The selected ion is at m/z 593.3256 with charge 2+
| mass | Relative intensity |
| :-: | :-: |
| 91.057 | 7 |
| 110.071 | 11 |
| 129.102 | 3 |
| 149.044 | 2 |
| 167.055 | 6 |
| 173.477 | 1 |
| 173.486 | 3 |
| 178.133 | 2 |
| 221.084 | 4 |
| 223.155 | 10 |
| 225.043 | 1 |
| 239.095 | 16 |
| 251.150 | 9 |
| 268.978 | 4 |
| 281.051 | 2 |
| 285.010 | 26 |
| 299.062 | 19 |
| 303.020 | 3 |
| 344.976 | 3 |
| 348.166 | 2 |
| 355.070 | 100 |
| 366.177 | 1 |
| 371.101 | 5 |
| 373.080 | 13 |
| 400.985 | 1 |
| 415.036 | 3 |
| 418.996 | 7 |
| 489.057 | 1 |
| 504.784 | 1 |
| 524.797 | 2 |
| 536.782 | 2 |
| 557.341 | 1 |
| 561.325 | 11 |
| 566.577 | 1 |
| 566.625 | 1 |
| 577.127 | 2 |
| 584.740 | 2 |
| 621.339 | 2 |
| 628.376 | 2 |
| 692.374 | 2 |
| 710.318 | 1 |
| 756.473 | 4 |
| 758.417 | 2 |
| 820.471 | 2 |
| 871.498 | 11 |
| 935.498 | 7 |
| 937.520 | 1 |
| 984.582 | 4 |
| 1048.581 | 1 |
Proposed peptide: HLDKASVM[+15.9949]RL
Certainty: 99%
Next best: none in contention
PTMs: oxidation on M8
Precursor mass error: +2.6 ppm
Matched intensity: 25%
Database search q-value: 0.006
From protein: Hypoxia-inducible factor 1-alpha (HIF1A, Q16665)
Location: 53-62
Measured neutral mass: 1184.637 Da
Peaks accounted for:
| m/z | ion |
|---|---|
| 110.071 | imm H |
| 871.498 | y8-CH4SO |
| 561.325 | prec-CH4SO^2 |
| 223.155 | a2 |
| 251.150 | b2 |
| 935.498 | y8 |
| 756.473 | y7-CH4SO |
| 984.582 | y9-CH4SO |
| 348.166 | b3-H2O |
| 820.471 | y7 |
| 524.797 | y9^2 |
| 692.374 | y6 |
| 628.376 | y6-CH4SO |
| 621.339 | y5 |
| 557.341 | y5-CH4SO |
| 366.177 | b3 |
| 1048.581 | y9 |

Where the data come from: Organism: Homo sapiens. Conditions of this sample: run type: fraction series; strain: SK-N-MC expressing HLA-A*02:01; material: cells; health: Ewing sarcoma; treatment: interferon gamma; dose: 100 IU/mL; time: 24 h; extract: HLA class I peptides (bb7.2 immunoprecipitation); fraction: 9. Enzyme: none (no digestion step). MS instrument: Orbitrap Fusion | fragmentation: HCD.